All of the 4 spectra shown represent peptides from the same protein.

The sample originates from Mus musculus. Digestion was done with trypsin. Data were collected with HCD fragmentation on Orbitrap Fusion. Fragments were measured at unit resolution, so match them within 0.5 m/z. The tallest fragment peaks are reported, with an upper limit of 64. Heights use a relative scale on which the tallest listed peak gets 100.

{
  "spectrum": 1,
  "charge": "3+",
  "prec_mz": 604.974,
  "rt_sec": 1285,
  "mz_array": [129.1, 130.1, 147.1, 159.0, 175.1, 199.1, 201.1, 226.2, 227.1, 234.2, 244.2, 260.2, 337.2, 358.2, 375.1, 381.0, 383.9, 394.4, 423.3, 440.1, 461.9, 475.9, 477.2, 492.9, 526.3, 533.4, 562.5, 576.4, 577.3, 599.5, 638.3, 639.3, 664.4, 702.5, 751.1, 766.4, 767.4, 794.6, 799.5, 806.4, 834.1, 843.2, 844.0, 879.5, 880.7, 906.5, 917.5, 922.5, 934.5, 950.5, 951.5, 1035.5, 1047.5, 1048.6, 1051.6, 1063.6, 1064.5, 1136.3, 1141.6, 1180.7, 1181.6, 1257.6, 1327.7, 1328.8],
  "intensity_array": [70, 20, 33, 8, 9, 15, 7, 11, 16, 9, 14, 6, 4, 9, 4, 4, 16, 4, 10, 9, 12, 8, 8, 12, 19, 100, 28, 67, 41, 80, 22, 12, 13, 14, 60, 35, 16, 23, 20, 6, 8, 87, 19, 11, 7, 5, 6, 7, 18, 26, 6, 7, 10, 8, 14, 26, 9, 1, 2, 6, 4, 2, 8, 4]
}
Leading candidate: KPEMFETAIKESTSSK
ID confidence: near certain
Assignments:
mz,ion
843.2,y_15++
129.1,y_1-H2O+
766.4,y_7+
147.1,y_1+
562.5,y_15+++
950.5,y_9+
794.6,y_14++
638.3,y_6+
526.3,y_10++
934.5,b_8+
383.9,y_7++
767.4,y_7+ isotope
1051.6,y_10+
664.4,y_12++
639.3,y_6+ isotope
226.2,b_2+
879.5,y_8+
1047.5,b_9+
440.1,y_8++
234.2,y_2+
834.1,b_15++ or y_15-H2O++
1327.7,y_12+
1048.6,b_9+ isotope
475.9,y_9++
880.7,y_8+ isotope
917.5,b_8-NH3+
951.5,y_9+ isotope
1180.7,y_11+
906.5,a_8+
1181.6,y_11+ isotope
337.2,b_3-H2O+
394.4,y_11+++
1328.8,y_12+ isotope

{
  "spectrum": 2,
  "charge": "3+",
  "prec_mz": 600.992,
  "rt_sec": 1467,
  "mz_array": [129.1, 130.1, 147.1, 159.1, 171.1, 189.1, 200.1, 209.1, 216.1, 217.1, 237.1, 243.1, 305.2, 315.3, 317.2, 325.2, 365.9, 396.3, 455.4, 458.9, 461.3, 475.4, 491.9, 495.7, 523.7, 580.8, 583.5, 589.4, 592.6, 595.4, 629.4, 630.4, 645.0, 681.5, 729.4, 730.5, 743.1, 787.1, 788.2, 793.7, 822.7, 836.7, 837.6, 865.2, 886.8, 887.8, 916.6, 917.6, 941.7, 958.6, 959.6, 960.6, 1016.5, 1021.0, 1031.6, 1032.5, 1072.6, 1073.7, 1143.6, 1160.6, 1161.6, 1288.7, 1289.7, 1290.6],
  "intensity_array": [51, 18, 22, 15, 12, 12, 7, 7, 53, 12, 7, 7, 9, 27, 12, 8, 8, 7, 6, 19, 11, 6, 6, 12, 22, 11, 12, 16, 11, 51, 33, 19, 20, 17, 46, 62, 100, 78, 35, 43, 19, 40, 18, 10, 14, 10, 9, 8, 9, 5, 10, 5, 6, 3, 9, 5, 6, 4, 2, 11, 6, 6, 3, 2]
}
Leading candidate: TNTPVKEDWNVRITK
ID confidence: near certain
Assignments:
mz,ion
743.1,y_12++
730.5,y_6+
216.1,b_2+
129.1,y_1-H2O+
595.4,precursor-H2O+++
793.7,y_13++
147.1,y_1+
645.0,y_10++
458.9,y_7++
159.1,imm(W)
495.7,y_12+++
317.2,b_3+
580.8,y_9++
1160.6,y_9+
1031.6,y_8+
916.6,y_7+
365.9,y_6++
396.3,b_4-H2O+
1161.6,y_9+ isotope
1288.7,y_10+
1032.5,y_8+ isotope
1289.7,y_10+ isotope
1143.6,y_9-NH3+

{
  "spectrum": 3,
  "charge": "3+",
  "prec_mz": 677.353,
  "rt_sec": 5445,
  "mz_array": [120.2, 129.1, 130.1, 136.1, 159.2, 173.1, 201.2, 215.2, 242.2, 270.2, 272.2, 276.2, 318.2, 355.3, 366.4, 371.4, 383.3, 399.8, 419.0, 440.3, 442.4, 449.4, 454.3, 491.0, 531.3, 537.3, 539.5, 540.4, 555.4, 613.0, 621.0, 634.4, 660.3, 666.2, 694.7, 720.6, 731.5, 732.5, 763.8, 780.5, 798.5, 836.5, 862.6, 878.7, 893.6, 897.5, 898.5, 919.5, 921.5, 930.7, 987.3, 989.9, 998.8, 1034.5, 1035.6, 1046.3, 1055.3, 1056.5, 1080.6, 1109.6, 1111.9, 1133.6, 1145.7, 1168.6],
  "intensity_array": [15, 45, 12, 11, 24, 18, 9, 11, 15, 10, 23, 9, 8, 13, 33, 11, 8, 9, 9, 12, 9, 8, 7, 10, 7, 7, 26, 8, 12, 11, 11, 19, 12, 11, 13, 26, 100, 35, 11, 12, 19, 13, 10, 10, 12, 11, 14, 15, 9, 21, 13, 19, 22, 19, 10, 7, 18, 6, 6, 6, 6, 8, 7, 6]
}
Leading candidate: ITINPGCVVVDGMPPGVSFK
ID confidence: near certain
Assignments:
mz,ion
731.5,y_7+
129.1,y_1-H2O+
732.5,y_7+ isotope
366.4,y_7++
539.5,b_5+
798.5,b_8+
634.4,y_6+
1034.5,y_10+
120.2,imm(F)
919.5,y_9+
780.5,b_8-H2O+
215.2,b_2+
897.5,b_9+
1035.6,y_10+ isotope
862.6,y_8+
276.2,y_2-H2O+
442.4,b_4+
540.4,b_5+ isotope
1133.6,y_11+
449.4,b_9++
537.3,y_5+
1168.6,b_12+

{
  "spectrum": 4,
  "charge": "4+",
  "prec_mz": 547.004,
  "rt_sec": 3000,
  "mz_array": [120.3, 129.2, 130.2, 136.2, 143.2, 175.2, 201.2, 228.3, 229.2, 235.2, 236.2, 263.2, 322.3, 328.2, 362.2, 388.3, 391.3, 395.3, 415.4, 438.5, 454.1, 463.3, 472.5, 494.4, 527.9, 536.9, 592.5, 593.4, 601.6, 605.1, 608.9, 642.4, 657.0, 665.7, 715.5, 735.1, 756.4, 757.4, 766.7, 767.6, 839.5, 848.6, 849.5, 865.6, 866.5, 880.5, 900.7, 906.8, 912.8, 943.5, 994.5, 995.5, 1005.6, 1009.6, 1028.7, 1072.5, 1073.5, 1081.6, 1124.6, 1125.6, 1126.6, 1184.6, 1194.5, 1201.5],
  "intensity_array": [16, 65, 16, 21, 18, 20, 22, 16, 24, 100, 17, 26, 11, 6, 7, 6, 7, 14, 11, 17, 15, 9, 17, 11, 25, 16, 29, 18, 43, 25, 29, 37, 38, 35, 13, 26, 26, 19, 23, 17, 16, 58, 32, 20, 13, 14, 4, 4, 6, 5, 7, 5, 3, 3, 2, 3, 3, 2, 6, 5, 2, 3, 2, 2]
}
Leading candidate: DFVKYCVEEEEKAAEMHK
ID confidence: near certain
Assignments:
mz,ion
235.2,a_2+
129.2,y_1-H2O+
848.6,y_14++
601.6,y_10++
657.0,y_11-H2O++
665.7,y_11++
608.9,y_15+++
756.4,b_6+
263.2,b_2+
527.9,y_9-H2O++
766.7,y_13++
136.2,imm(Y)
472.5,y_8++ or b_4-H2O+
536.9,y_9++
839.5,y_14-H2O++
120.3,imm(F)
715.5,y_12++
415.4,y_3+
362.2,b_3+
912.8,y_15++
943.5,y_8+
1072.5,y_9+
1184.6,y_10-NH3+
1201.5,y_10+

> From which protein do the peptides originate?
General transcription factor II-I (Gtf2i, Q9ESZ8).

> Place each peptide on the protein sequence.
DFVKYCVEEEEKAAEMHK (75-92), TNTPVKEDWNVRITK (556-570), KPEMFETAIKESTSSK (807-822), ITINPGCVVVDGMPPGVSFK (897-916).

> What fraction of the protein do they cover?
Residues covered: 69; residues in the protein: 998; coverage: 7%.